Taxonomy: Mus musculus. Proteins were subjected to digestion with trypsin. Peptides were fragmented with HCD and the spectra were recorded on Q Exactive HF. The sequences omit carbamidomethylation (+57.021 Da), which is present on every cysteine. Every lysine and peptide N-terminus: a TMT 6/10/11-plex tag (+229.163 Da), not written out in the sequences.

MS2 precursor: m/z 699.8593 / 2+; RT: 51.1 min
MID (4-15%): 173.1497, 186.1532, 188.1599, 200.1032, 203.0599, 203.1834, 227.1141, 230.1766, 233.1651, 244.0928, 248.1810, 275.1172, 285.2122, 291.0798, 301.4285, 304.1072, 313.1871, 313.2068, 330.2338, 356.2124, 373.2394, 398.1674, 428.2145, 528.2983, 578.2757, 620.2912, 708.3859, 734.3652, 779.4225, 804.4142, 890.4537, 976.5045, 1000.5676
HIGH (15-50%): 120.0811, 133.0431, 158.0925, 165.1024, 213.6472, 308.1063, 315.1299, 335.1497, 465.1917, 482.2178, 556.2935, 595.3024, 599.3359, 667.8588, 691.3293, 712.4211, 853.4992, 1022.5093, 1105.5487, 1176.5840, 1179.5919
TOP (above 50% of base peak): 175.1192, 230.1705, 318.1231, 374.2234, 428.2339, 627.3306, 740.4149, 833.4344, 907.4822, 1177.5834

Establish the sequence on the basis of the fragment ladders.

A neutral mass of 1397.704 Da follows from the precursor at m/z 699.8593 with charge 2+.

y series, C-terminal end first, starting from the mass of water plus a proton (19.018):
y1 175.1192: +156.1014 = R
y2 335.1497: +160.0305 = C(+57.02)
y3 482.2178: +147.0681 = F
y4 595.3024: +113.0846 = L/I
y5 708.3859: +113.0835 = L/I
y6 779.4225: +71.0366 = A
y7 907.4822: +128.0597 = Q
y8 1022.5093: +115.0271 = D
Gap between the last y ion and the whole peptide (MH+): 376.20 = M(+15.99) with the terminal +229.16

b series, read from the N-terminus, starting from a proton (1.007):
b? 620.2912: +619.2839 = a gap, not read here
b? 691.3293: +71.0381 = A
b? 804.4142: +113.0849 = L/I

The peptide M(ox)DQAIIFCR is the match, with a theoretical mass of 1397.700 Da. Note that the steps do not separate L from I.

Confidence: 99%
Annotated peaks:
imm. F 120.0811
imm. C(cam) 133.0431
y1-NH3 158.0925
y1 175.1192
tag ion 230.1705
QAI internal 313.1871
DQA internal 315.1299
y2-NH3 318.1231
y2 335.1497
DQAI internal 428.2145
b2-CH4SO 428.2339
y3-NH3 465.1917
y3 482.2178
b3-CH4SO 556.2935
y4-NH3 578.2757
y4 595.3024
b3 620.2912
b4-CH4SO 627.3306
prec-CH4SO^2 667.8588
b4 691.3293
y5 708.3859
b5-CH4SO 740.4149
y6 779.4225
b5 804.4142
b6-CH4SO 853.4992
y7-NH3 890.4537
y7 907.4822
b7-CH4SO 1000.5676
y8 1022.5093